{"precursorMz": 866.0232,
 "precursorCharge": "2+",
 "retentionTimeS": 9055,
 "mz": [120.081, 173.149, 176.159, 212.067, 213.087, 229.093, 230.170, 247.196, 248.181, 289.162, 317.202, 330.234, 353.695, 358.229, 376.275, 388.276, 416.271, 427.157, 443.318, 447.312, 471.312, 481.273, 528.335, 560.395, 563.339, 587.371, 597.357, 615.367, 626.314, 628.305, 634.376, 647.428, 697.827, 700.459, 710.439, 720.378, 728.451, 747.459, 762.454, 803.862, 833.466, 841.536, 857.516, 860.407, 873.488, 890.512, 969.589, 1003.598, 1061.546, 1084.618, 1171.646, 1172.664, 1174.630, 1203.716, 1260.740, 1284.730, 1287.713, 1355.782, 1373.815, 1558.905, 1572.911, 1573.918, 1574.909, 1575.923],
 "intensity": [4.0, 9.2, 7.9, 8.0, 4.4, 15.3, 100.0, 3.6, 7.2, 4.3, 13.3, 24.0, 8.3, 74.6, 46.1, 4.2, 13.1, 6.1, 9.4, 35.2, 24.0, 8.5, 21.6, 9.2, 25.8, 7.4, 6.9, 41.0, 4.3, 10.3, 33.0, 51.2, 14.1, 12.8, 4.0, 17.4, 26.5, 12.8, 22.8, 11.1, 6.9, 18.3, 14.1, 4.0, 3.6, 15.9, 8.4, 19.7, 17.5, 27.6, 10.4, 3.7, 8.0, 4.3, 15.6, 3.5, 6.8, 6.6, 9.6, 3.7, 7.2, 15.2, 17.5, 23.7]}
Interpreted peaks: y1 +K[TMT6plex] 376.28 | y2 +A 447.31 | y3 +L 560.40 | y4 +S 647.43 | y5 +D 762.45 | y6 +Q 890.51 | y7 +L 1003.60 | y9 +SI 1203.72 | y10 +G 1260.74 | y11 +L 1373.82 | b1 +[TMT6plex]-Q 358.23 | b2 +L 471.31 | b3 +G 528.34 | b4 +S 615.37 | b5 +I 728.45 | b6 +L 841.54 | b7 +Q 969.59 | b8 +D 1084.62 | b9 +S 1171.65 | b10 +L 1284.73 | b11 +A 1355.78 | y6-NH3 873.49 | b4-H2O 597.36 | b5-H2O 710.44 | a1 330.23 | a2 443.32 | a4 587.37 | a5 700.46 | precursor-NH3²⁺ 857.52 | intact tag 230.17
Putative peptide: [TMT6plex]-QLGSILQDSLAK[TMT6plex]
P(correct): 0.99
Modifications: a TMT 6/10/11-plex tag on the N-terminus and a TMT 6/10/11-plex tag on K12
Theoretical neutral mass: 1730.0344 Da
Cleavages seen: 11 of 11
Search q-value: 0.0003
Measured neutral mass: 1730.032 Da
Order taken from the database: none

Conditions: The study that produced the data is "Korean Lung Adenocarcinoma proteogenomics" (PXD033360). Species of origin: Homo sapiens. The sample: material: lung tissue; clinical group: never-smoker lung adenocarcinoma without EGFR or ALK alteration; extract: tryptic peptides, high-pH reversed-phase fraction, global proteome; fraction: 12. Digestion protease: trypsin. Acquisition details: instrument Q Exactive, fragmentation HCD.